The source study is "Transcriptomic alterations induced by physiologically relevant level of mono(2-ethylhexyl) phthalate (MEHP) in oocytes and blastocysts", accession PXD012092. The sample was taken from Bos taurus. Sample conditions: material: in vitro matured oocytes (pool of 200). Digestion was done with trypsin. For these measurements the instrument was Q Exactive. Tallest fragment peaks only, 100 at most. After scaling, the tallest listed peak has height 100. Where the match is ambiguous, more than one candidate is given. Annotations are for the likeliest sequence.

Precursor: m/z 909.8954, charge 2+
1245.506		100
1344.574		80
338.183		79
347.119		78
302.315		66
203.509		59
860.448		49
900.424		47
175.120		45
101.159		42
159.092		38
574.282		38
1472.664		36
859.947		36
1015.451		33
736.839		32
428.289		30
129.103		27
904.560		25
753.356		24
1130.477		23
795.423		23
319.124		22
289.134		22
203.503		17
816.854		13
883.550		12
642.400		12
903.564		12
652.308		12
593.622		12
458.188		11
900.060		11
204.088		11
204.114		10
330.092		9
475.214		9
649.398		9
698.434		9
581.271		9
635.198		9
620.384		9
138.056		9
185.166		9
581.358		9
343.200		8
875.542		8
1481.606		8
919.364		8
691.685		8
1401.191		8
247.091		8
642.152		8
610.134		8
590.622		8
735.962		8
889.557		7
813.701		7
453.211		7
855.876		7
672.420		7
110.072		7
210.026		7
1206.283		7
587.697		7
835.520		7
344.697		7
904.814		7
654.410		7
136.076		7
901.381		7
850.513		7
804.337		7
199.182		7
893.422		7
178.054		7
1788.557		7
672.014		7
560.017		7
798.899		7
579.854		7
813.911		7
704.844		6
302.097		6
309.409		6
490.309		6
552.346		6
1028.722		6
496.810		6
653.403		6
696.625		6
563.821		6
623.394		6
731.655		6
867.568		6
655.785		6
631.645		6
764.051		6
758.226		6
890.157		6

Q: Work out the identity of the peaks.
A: {"y1": 175.120, "y2": 338.183, "y3": 453.211, "y4": 581.271, "y5": 652.308, "y6": 753.356, "y7": 900.424, "y8": 1015.451, "y9": 1130.477, "y10": 1245.506, "y11": 1344.574, "y12": 1472.664, "y12^2": 736.839, "y13^2": 816.854, "b2": 347.119, "b3": 475.214, "b4": 574.282, "b6": 804.337, "b7": 919.364, "b12": 1481.606, "b3-NH3": 458.188, "a2": 319.124, "p-NH3^2": 901.381, "int(C(cam)K)": 289.134, "int(KVD)": 343.200, "imm(Y)": 136.076, "imm(W)": 159.092}

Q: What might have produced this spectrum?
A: WC(cam)KVDDDFTAQDYR (99%)

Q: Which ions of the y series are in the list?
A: y1, y2, y3, y4, y5, y6, y7, y8, y9, y10, y11, y12 and y13.

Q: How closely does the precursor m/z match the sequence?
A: +4.6 ppm, based on a calculated m/z of 909.8912.